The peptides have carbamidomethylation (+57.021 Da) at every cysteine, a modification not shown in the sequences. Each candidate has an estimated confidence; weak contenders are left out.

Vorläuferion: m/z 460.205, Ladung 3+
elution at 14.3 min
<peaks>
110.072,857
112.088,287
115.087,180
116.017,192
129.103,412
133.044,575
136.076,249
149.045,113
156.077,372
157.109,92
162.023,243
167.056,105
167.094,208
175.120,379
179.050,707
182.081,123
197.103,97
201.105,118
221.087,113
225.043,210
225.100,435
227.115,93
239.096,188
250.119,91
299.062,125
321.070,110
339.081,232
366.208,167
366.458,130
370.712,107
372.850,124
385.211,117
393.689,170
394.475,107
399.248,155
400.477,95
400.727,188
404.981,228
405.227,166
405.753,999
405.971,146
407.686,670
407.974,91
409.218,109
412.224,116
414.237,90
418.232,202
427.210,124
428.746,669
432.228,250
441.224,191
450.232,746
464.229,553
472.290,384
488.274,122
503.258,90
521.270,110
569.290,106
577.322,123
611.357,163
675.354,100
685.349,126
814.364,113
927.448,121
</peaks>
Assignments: y1 +C 179.050, y2 +C 339.081, b2 +SH 225.100, b7 814.364, b7++ 407.686, b8 +I 927.448, b8++ 464.229, y2-H2O 321.070, a2 197.103, imm(H) 110.072, imm(R-NH3) 112.088, imm(C(cam)) 133.044
Likeliest peptide: SHGTRM(+15.99)QIICC
Confidence: near certain
Competing matches: none
PTMs: oxidation on M6 | Monoisotopic mass: 1377.5952 Da | Protein's organism: Homo sapiens | Observed mass: 1377.593 Da | Peptide ends: one end was not made by the enzyme

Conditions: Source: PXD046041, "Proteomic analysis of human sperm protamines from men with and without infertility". Source species: Homo sapiens. The sample: material: sperm; extract: acid-extracted protamines, gel bands of protamine 1 and 2. Enzymatic digestion was performed using chymotrypsin. The peptides were measured on Orbitrap Fusion Lumos.